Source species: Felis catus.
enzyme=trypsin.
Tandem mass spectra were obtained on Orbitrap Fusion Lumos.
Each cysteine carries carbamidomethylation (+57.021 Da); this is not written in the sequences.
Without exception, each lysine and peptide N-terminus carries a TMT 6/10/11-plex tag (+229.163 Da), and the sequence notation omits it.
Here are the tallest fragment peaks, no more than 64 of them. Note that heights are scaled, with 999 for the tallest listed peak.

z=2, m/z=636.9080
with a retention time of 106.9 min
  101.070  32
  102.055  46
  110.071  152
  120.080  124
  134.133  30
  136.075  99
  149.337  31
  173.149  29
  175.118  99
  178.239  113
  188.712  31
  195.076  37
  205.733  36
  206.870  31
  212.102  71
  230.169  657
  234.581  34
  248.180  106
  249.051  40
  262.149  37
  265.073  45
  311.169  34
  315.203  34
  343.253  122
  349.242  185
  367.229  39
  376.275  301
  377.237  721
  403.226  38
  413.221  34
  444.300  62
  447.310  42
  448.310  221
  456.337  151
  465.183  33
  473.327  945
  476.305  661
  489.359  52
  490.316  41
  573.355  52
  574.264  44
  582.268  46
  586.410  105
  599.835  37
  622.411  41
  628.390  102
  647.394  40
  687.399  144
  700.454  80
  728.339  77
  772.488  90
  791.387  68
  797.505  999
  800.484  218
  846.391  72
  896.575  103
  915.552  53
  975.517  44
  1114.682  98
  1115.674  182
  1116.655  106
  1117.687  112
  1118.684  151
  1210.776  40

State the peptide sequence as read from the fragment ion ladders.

In neutral form, the 2+ precursor at m/z 636.9080 has a mass of 1271.801 Da.

y series (read from the C-terminus; start 19.018, water plus a proton):
y1 376.275: +357.257 = K(+229.16)
y2 473.327: +97.052 = P
y3 586.410: +113.083 = L/I
y4 700.454: +114.044 = N
y5 797.505: +97.051 = P
y6 896.575: +99.070 = V
From: last y ion; to: whole peptide (MH+); difference: 376.23 = F with the terminal +229.16

Reading from the N-terminal end, the b series starts at a proton (1.007):
b1 377.237: +376.230 = F with the terminal +229.16
b2 476.305: +99.068 = V
b3 573.355: +97.050 = P
b4 687.399: +114.044 = N
b5 800.484: +113.085 = L/I
Delta (MH+ - H2O - last b): 454.31 = tentatively K(+229.16) + P, order unknown

The match is the peptide FVPNLPK. Its calculated mass is 1271.801 Da. The steps do not tell L from I, so the letters chosen there are not shown by the ladders.

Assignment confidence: 0.99
Annotated peaks:
immonium F 120.08
internal PN 212.10
whole tag 230.17
internal VPN 311.17
a(1) 349.24
y(1) 376.28
b(1) 377.24
a(2) 448.31
y(2) 473.33
b(2) 476.31
b(3) 573.36
y(3) 586.41
parent-NH3++ 628.39
b(4) 687.40
y(4) 700.45
a(5) 772.49
y(5) 797.51
b(5) 800.48
y(6) 896.58